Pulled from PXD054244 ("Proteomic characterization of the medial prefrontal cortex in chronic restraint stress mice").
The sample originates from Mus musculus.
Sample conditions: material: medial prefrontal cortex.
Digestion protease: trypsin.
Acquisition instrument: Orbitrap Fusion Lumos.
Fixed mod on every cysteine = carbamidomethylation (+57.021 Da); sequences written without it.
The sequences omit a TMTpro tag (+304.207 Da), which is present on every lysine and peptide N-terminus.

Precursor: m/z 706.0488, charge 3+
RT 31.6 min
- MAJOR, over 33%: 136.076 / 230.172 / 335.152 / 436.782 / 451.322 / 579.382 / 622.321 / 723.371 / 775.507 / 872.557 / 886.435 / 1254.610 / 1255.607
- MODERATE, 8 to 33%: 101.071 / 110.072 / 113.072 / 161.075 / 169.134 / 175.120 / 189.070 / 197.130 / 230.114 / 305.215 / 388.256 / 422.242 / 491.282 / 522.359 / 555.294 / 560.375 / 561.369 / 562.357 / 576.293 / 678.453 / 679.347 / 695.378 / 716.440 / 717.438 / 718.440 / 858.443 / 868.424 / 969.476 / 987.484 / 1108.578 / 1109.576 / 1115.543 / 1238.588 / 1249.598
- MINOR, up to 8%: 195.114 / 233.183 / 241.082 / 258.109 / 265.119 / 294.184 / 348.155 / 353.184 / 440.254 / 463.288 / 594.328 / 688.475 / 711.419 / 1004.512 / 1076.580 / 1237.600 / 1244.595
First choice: GEMTYTQEPPVQK
How sure: firm, 99%
PTMs: only the fixed ones
Calculated mass: 2115.1167 Da
Backbone bonds with an ion: 11 of 12
Neutral mass: 2115.125 Da
Marked peaks: 101.071 -> imm. Q, 136.076 -> imm. Y, 169.134 -> PV-CO internal, 195.114 -> PP internal, 197.130 -> PV internal, 230.114 -> TQ internal, 258.109 -> QE internal, 265.119 -> TY internal, 294.184 -> PPV internal, 305.215 -> intact tag, 388.256 -> y4(2+), 422.242 -> PPVQ internal, 436.782 -> y5(2+), 451.322 -> y1, 463.288 -> a2, 491.282 -> b2, 561.369 -> y2-H2O, 562.357 -> y2-NH3, 579.382 -> y2, 594.328 -> a3, 622.321 -> b3, 678.453 -> y3, 695.378 -> a4, 723.371 -> b4, 775.507 -> y4, 858.443 -> a5, 868.424 -> b5-H2O, 872.557 -> y5, 886.435 -> b5, 969.476 -> b6-H2O, 987.484 -> b6, 1115.543 -> b7, 1244.595 -> b8